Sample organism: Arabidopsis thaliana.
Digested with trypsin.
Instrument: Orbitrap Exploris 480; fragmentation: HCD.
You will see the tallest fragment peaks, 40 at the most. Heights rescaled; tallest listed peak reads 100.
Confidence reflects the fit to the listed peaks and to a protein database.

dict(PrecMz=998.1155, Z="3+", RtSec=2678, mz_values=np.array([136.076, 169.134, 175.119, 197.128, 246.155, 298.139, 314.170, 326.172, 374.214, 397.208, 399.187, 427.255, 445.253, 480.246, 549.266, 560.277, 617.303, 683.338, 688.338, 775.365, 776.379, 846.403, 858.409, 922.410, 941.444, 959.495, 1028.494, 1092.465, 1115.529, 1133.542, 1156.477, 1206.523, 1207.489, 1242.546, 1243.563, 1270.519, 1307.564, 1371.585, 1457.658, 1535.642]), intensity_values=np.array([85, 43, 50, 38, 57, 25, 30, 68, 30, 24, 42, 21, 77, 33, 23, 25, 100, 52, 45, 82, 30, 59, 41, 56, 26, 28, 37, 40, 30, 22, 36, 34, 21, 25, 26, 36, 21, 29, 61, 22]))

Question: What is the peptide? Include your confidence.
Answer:
#1 TPAEVNAYLSSPVEYTNSM(ox)M(ox)SAGDAQAR (99%)

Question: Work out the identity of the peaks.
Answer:
175.119 → y1+
246.155 → y2+
374.214 → y3+
445.253 → y4+
560.277 → y5+
617.303 → y6+
688.338 → y7+
775.365 → y8+
922.410 → y9+
1156.477 → y11+
1270.519 → y12+
1371.585 → y13+
399.187 → b4+
683.338 → b7+
846.403 → b8+
959.495 → b9+
1133.542 → b11+
858.409 → y9-CH4SO+
1206.523 → y12-CH4SO+
1307.564 → y13-CH4SO+
480.246 → b5-H2O+
1028.494 → b10-H2O+
1115.529 → b11-H2O+
169.134 → int(PV-CO)
197.128 → int(PV)
298.139 → int(PAE)
326.172 → int(PVE)
397.208 → int(PAEV)
136.076 → immonium Y